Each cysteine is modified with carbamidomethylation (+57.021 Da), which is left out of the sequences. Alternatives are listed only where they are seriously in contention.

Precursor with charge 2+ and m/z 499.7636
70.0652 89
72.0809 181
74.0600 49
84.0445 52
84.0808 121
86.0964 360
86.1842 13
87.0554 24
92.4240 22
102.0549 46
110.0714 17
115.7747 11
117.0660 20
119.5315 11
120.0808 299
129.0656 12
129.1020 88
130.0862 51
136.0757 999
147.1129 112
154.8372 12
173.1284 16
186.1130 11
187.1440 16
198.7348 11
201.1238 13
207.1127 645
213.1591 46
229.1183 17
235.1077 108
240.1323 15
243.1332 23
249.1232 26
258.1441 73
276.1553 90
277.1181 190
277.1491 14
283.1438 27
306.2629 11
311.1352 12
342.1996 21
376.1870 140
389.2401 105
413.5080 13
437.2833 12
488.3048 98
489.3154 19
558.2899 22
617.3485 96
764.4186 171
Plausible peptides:
- AYFEVLEK, confident
Elemental formula: C48H71N9O14 | Theoretical neutral mass: 997.5120 Da | Matched intensity: 90% | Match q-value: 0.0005 | Protein match: Glycine--tRNA ligase beta subunit (glyS, P56454) | Position in protein: 211-218 | Protein's organism: Helicobacter pylori | Order not shown by the fragments: A1-Y2
Peak assignments:
Imm-V	72.08
Imm-E-H2O	84.04
Imm-K-NH3	84.08
Imm-L/I	86.10
Imm-E	102.05
Imm-F	120.08
y(1)-H2O+	129.10
y(1)-NH3+	130.09
Imm-Y	136.08
y(1)+	147.11
int EV-CO	201.12
a(2)+	207.11
int VL	213.16
int EV	229.12
b(2)+	235.11
int LE	243.13
int FE-CO	249.12
y(2)-H2O+	258.14
y(2)+	276.16
int FE	277.12
int EVL	342.20
int FEV	376.19
y(3)+	389.24
y(4)+	488.30
y(5)+	617.35
y(6)+	764.42

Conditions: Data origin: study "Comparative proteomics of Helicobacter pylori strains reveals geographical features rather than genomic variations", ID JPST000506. The sample: organism: Helicobacter pylori. Protease: trypsin.